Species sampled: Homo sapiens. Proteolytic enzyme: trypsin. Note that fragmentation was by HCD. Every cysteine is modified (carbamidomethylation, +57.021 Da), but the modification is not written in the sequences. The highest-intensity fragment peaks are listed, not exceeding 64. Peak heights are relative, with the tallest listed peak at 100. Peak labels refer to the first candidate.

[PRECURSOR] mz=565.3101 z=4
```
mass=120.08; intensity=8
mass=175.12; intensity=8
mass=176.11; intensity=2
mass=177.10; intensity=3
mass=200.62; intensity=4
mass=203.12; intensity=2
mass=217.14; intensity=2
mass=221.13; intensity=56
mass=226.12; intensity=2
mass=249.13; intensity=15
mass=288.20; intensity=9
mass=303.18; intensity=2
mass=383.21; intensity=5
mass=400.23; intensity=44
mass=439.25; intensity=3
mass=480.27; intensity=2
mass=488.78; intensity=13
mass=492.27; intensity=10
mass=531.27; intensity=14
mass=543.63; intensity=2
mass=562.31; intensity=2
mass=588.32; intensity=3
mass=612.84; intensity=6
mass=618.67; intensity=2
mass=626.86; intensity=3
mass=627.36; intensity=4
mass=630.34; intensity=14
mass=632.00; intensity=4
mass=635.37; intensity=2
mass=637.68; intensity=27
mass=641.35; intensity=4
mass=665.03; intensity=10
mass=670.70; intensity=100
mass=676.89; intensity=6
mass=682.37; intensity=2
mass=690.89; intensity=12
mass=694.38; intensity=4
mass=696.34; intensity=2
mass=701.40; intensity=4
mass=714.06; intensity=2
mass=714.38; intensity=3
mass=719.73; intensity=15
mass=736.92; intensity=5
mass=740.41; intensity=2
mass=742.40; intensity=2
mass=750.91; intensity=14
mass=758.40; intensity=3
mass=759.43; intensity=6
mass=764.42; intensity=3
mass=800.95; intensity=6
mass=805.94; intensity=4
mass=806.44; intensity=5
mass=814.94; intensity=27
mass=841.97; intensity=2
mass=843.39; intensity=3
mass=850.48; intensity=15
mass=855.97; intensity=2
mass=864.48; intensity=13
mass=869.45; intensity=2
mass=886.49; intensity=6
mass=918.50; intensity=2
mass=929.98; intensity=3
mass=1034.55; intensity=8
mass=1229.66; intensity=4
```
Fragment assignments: 120.08 is Imm-F, 175.12 is y1, 200.62 is y3++, 221.13 is a2, 226.12 is internal PQ, 249.13 is b2, 303.18 is y2, 383.21 is y3-NH3, 400.23 is y3, 531.27 is y4, 543.63 is b14+++, 612.84 is b11++, 618.67 is y15+++, 630.34 is y5, 637.68 is y16+++, 641.35 is b6, 670.70 is y17+++, 694.38 is b12++, 719.73 is y18+++, 740.41 is b7, 742.40 is b13-NH3++, 750.91 is b13++, 758.40 is y6, 805.94 is b14-H2O++, 806.44 is b14-H2O++ isotope, 814.94 is b14++, 855.97 is b15-NH3++, 864.48 is b15++, 869.45 is y14-NH3++, 918.50 is y15-H2O++, 1034.55 is y8
Assignment: TFVGVHVRRGDYLQVMPQR [0.99]
Modifications: none
Error: +9.3 ppm
Explained intensity: 73%
Backbone bonds with an ion: 14 of 18
Species: Homo sapiens
Precursor neutral mass: 2257.211 Da
Order taken from the database: V5-H6, R8-D11